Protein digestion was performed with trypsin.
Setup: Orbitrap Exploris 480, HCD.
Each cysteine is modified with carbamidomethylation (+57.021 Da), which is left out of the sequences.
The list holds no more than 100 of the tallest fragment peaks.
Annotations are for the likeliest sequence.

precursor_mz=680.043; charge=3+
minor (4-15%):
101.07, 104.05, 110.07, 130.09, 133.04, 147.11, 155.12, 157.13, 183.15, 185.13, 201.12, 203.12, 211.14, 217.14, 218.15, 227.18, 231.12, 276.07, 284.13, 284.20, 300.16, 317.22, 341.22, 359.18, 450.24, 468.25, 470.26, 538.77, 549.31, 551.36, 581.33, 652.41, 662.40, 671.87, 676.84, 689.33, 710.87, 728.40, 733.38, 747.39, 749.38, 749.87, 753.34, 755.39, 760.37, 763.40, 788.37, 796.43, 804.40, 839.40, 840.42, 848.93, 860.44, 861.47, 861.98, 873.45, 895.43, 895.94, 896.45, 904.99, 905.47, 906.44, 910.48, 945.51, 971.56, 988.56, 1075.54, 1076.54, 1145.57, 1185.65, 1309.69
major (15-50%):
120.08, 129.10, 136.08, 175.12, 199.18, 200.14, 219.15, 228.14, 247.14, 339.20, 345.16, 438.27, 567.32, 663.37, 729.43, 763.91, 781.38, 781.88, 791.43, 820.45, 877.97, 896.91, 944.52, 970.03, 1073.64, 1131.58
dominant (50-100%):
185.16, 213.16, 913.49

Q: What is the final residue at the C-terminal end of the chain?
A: K, lysine.

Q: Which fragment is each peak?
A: 147.11 [y1 +K] | 218.15 [y2 +A] | 317.22 [y3 +V] | 1073.64 [y10] | 728.40 [y13²⁺ +MNH] | 763.91 [y14²⁺ +A] | 820.45 [y15²⁺ +L] | 877.97 [y16²⁺ +D] | 913.49 [y17²⁺ +A] | 970.03 [y18²⁺ +L] | 213.16 [b2 +VL] | 284.20 [b3 +A] | 861.47 [b16²⁺] | 129.10 [y1-H2O] | 130.09 [y1-NH3] | 200.14 [y2-H2O] | 201.12 [y2-NH3] | 755.39 [y14-NH3²⁺] | 904.99 [y17-NH3²⁺] | 185.16 [a2] | 300.16 [int LAD] | 104.05 [imm M] | 110.07 [imm H] | 120.08 [imm F]

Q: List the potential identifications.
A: VLADLAMNHPEAFKAIVAK (prob. 0.99)